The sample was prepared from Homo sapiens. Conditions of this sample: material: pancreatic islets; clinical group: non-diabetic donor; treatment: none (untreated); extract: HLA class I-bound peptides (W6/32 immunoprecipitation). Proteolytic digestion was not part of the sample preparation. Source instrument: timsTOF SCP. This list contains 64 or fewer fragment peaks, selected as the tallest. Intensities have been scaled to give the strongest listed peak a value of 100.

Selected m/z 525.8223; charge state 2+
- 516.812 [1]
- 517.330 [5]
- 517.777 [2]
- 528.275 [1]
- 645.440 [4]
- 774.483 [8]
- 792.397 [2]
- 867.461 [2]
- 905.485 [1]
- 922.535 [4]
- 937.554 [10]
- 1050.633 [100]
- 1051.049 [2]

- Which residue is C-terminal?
  That is lysine (K).

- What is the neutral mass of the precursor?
  Multiplying (m/z − 1.00728) by 2 gives a neutral mass of 1049.630 Da.

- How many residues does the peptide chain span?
  Length: 8 residues.

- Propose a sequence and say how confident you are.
  IYEKTIRK - almost certain

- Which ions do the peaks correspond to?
    1050.63 precursor
  937.55 y7
  774.48 y6
  517.33 y4
  645.44 y5
  516.81 precursor-H2O++